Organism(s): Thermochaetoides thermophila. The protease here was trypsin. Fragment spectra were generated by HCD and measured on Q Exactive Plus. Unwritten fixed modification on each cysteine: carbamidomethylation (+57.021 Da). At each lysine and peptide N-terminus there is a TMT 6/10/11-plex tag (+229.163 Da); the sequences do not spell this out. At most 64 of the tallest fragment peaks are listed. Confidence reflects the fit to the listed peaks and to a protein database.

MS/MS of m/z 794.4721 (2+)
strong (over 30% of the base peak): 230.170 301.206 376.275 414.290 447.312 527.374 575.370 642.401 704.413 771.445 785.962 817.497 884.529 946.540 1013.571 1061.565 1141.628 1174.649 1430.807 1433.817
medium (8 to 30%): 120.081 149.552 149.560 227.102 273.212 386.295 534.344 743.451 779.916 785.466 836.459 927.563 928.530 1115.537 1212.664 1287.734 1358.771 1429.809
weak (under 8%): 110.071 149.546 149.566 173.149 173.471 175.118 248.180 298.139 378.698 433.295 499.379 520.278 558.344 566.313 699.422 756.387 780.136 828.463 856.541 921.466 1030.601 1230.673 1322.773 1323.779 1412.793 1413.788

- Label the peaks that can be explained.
  376.275  y1
447.312  y2
575.370  y3
704.413  y4
817.497  y5
946.540  y6
1061.565  y7
1174.649  y8
1287.734  y9
301.206  b1
414.290  b2
527.374  b3
642.401  b4
771.445  b5
884.529  b6
1013.571  b7
1141.628  b8
1212.664  b9
558.344  y3-NH3
928.530  y6-H2O
273.212  a1
386.295  a2
499.379  a3
743.451  a5
785.466  precursor-H2O^2
785.962  precursor-NH3^2
230.170  whole tag

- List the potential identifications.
  ALLDELEQAK (firm, 99%)

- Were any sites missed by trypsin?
  It has none.

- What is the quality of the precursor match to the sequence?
  Theoretical m/z 794.4715; mass error +0.7 ppm.

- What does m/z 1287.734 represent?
  The peak at m/z 1287.734 comes from y9, that is, the last 9 residues (LLDELEQAK), charge 1+.